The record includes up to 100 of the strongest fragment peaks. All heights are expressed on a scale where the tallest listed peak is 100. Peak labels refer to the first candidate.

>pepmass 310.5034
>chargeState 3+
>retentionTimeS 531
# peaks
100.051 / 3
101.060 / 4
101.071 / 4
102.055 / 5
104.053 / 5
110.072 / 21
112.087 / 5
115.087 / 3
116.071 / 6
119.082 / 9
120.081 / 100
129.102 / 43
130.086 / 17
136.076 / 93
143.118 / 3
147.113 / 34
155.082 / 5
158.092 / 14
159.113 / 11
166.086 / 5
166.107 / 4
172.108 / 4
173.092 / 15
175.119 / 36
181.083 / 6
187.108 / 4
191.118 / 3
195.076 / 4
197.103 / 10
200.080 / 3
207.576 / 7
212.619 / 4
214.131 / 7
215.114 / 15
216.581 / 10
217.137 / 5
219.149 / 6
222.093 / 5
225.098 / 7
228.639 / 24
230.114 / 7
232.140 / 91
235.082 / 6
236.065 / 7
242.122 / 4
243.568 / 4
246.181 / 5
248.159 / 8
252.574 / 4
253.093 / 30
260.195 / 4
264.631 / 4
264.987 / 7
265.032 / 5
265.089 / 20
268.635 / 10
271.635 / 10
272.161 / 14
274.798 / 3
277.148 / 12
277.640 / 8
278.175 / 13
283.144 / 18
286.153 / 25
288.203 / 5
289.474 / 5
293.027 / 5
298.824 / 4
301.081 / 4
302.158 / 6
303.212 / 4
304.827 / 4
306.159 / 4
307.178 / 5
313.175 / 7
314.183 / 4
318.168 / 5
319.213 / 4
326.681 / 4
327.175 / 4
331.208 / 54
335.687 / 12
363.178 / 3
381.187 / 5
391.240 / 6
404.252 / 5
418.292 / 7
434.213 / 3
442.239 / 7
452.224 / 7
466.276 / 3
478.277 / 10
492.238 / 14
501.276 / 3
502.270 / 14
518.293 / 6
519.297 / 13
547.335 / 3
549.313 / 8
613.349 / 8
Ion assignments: 120.081 immonium F | 232.140 y2 | 331.208 y3 | 175.119 y1 | 253.093 b2 | 110.072 immonium H | 215.114 y2-NH3 | 272.161 y7 3+ | 158.092 y1-NH3 | 478.277 y4 | 549.313 y5 | 214.131 y2-H2O | 452.224 b4 | 225.098 a2 | 235.082 b2-H2O | 112.087 immonium R-NH3 | 381.187 b3 | 166.107 y3 2+ | 304.827 prec-NH3 3+ | 314.183 y3-NH3 | 434.213 b4-H2O | 363.178 b3-H2O
Proposed peptides:
1. DHKAFVGR - 0.99
Modifications: none
Theoretical neutral mass: 928.4879 Da
Intensity explained: 39%
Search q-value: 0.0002
Precursor neutral mass: 928.488 Da

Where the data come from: The sample material stems from Salmo salar. Experimental condition: material: blood serum. Digestion of the proteins employed trypsin. The instrument in this experiment was Q Exactive; ions were fragmented by HCD.